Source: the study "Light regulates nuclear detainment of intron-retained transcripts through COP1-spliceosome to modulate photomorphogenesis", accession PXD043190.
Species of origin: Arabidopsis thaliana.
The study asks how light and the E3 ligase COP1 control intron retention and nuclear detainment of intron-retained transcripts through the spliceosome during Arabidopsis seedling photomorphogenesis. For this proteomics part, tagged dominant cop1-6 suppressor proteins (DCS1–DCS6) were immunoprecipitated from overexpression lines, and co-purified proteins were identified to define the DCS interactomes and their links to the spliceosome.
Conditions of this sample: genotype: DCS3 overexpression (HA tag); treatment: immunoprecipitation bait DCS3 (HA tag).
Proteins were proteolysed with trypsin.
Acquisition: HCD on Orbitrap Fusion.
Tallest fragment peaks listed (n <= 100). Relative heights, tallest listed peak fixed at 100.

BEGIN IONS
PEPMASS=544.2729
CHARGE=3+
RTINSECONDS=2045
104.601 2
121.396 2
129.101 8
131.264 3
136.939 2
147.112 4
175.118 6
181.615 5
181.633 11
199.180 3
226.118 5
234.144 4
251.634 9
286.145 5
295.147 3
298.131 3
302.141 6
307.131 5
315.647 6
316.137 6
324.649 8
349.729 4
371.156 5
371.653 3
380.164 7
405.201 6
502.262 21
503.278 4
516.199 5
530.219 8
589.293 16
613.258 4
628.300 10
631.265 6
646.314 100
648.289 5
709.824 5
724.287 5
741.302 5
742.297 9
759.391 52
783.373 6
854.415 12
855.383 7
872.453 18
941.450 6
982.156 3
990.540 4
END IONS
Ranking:
1) DKDGNTQILGSPTER (secure)
Cleavages seen: 8 of 14 | Neutral mass: 1629.797 Da | Order not fixed by the main ion series: D1-N5, P12-E14
Assigned peaks: 175.118 (y1); 226.118 (b2-H2O); 251.634 (y4(2+)); 286.145 (y5-H2O(2+)); 295.147 (y5(2+)); 307.131 (b6-H2O(2+)); 316.137 (b6(2+)); 371.156 (b7-H2O(2+)); 371.653 (b7-NH3(2+)); 380.164 (b7(2+)); 502.262 (y4); 530.219 (b5); 589.293 (y5); 613.258 (b6-H2O); 628.300 (y6-H2O); 631.265 (b6); 646.314 (y6); 742.297 (b7-NH3); 759.391 (y7); 855.383 (b8-NH3)